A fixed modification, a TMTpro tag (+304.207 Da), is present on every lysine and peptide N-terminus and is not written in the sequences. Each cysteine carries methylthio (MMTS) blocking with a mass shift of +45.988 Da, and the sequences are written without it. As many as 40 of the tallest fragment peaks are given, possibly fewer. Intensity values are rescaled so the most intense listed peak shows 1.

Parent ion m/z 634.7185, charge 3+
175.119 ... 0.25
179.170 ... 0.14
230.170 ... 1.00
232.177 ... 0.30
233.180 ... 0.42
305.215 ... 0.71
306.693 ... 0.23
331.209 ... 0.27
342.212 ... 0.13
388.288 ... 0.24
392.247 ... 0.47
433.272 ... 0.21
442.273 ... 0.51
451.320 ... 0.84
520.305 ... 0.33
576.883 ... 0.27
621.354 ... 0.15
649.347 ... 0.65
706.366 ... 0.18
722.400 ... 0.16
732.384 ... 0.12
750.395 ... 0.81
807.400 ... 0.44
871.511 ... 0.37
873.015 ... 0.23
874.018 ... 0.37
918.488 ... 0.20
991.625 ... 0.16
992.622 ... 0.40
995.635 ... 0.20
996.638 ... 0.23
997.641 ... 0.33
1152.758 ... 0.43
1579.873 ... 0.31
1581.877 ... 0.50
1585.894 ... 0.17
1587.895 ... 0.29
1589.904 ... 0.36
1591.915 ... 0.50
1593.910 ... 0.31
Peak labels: 451.32 y1 +K; 1152.76 y5; 576.88 y5++; 392.25 b1 +S; 520.31 b2 +Q; 649.35 b3 +E; 750.40 b4 +T; 918.49 b6 +PA; 732.38 b4-H2O; 621.35 a3; 722.40 a4; 305.22 whole tag
Proposed peptide: SQETPATKK - 99%
Modifications: only the fixed ones
Molecular formula: C65[13C]21H147N15[15N]6O25
Cleavages seen: 6 of 8
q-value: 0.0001
Observed mass: 1901.134 Da
Order taken from the database: P5-A6, T7-K8

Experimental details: Sample organism: Homo sapiens. Recorded for this sample: strain: LNCaP; material: nuclear lysate. The proteins had been digested by trypsin. The spectra come from Orbitrap Exploris 480, and fragmentation was by HCD.